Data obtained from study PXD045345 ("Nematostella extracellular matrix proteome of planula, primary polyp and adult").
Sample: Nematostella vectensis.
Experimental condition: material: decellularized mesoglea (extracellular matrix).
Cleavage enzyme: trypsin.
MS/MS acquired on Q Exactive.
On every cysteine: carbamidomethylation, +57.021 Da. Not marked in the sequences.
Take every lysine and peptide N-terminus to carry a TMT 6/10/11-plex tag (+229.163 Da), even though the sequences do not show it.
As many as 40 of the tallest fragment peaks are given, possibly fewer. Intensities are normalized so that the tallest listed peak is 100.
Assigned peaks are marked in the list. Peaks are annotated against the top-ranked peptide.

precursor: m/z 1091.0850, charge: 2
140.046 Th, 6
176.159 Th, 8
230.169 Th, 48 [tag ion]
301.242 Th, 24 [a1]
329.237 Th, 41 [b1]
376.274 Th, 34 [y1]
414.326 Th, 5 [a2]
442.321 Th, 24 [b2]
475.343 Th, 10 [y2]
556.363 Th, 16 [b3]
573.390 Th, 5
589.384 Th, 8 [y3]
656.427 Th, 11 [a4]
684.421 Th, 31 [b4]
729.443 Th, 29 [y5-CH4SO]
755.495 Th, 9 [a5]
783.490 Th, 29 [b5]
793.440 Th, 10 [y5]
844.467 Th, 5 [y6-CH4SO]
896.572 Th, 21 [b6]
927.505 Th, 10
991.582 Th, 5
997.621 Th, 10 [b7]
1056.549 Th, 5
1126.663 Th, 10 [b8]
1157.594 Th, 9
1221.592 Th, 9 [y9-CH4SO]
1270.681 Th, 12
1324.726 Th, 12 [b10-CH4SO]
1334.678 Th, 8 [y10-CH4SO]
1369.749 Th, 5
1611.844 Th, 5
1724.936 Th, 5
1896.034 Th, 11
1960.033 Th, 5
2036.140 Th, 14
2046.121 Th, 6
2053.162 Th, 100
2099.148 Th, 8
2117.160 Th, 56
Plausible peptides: {"VINQVLTEM(+15.99)DGM(+15.99)NVK": 0.99}
Molecular formula: C87[13C]8H163N21[15N]2O30S2
Monoisotopic mass: 2180.1587 Da
Precursor error: -1.5 ppm
Explained intensity: 59%
Bonds covered: 12 of 14
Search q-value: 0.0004
Source protein: vesicle-fusing ATPase (NEMVEDRAFT_v1g190325, A7SJ61)
Position in protein: 595-609
Protein's organism: Nematostella vectensis
Observed mass: 2180.155 Da